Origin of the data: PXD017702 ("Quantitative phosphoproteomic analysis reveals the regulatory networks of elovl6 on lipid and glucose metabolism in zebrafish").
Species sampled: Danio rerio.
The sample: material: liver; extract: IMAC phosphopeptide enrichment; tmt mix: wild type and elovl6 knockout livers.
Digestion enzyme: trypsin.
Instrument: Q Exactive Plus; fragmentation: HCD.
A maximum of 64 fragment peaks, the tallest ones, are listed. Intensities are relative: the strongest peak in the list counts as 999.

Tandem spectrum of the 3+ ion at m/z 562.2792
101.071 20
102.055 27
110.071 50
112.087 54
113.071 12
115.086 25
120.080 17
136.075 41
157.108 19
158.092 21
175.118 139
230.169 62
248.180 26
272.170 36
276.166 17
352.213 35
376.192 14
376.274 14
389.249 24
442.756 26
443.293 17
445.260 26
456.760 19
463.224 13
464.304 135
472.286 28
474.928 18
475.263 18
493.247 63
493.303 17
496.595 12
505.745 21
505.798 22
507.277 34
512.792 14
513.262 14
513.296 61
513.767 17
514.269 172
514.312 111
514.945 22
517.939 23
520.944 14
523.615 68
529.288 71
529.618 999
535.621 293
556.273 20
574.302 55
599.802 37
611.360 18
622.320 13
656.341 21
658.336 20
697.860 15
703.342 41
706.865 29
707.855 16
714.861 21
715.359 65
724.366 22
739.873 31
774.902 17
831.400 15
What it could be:
1. [TMT6plex]-NTEEQQRT[Phospho]LTR | 99%
Chemical formula: C62[13C]4H115N21[15N]O27P
Theoretical neutral mass: 1683.8144 Da
Precursor mass error: +0.8 ppm
Share of listed intensity explained: 49%
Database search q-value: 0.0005
Protein: Mitogen-activated protein kinase kinase kinase kinase (map4k2, Q1RLZ2)
Location: 468-478
Neutral mass: 1683.816 Da
Residues whose order the peaks leave open: N1-T2, Q6-T8
Matched peaks: 101.071 (imm Q) | 102.055 (imm E) | 112.087 (imm R-NH3) | 157.108 (y(1)-H2O) | 158.092 (y(1)-NH3) | 175.118 (y(1)) | 230.169 (whole tag) | 276.166 (y(2)) | 389.249 (y(3)) | 442.756 (y(7)-H3PO4^2) | 445.260 (b(2)) | 472.286 (y(4)-H3PO4) | 507.277 (y(8)-H3PO4^2) | 529.618 (precursor-H3PO4^3) | 574.302 (b(3)) | 599.802 (b(8)-H3PO4^2) | 622.320 (y(10)-H3PO4^2) | 656.341 (b(9)-H3PO4^2) | 703.342 (b(4)) | 706.865 (b(10)-H3PO4^2) | 831.400 (b(5))